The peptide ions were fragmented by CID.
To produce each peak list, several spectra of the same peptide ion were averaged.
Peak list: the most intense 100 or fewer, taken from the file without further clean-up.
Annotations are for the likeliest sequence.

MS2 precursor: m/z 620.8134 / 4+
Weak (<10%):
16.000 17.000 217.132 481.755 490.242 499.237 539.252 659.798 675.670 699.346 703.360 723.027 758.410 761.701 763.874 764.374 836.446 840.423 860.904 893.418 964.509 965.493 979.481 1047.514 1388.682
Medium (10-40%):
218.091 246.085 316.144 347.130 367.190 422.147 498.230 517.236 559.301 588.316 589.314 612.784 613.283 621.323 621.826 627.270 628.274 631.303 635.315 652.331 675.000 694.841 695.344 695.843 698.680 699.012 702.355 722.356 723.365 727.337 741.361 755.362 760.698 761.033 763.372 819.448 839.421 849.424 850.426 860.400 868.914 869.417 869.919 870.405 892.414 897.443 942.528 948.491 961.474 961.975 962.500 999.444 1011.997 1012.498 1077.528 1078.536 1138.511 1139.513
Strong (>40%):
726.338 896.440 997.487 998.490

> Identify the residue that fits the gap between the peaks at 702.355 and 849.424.
The step is 147.069; phenylalanine (F) has residue mass 147.068 and matches it.

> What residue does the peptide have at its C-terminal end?
Arginine, symbol R.

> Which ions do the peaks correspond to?
- y4, 588.316
- y5, 702.355
- y6, 849.424
- y7, 962.500
- y7(2+), 481.755
- y8, 1077.528
- y11, 1388.682
- y11(2+), 694.841
- y12(2+), 763.372
- y14(2+), 868.914
- y16(2+), 961.474
- y17(2+), 1011.997
- y17(3+), 675.000
- y18(2+), 1047.514
- y18(3+), 698.680
- y19(3+), 722.356
- y20(3+), 760.698
- b3, 316.144
- y14-NH3(2+), 860.400
- y4 isotope, 589.314
- y11(2+) isotope, 695.344
- y11(2+) 2nd isotope, 695.843
- y18(3+) isotope, 699.012
- y18(3+) 2nd isotope, 699.346
- y5 isotope, 703.360
- y20(3+) isotope, 761.033
- y12(2+) isotope, 763.874
- y12(2+) 2nd isotope, 764.374
- y6 isotope, 850.426
- y14-NH3(2+) isotope, 860.904
- y14(2+) isotope, 869.417
- y14(2+) 2nd isotope, 869.919
- y16(2+) isotope, 961.975
- y17(2+) isotope, 1012.498
- y8 isotope, 1078.536

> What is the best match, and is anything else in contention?
  SLDAATGKPNHPDVDLFNHYLR (99%)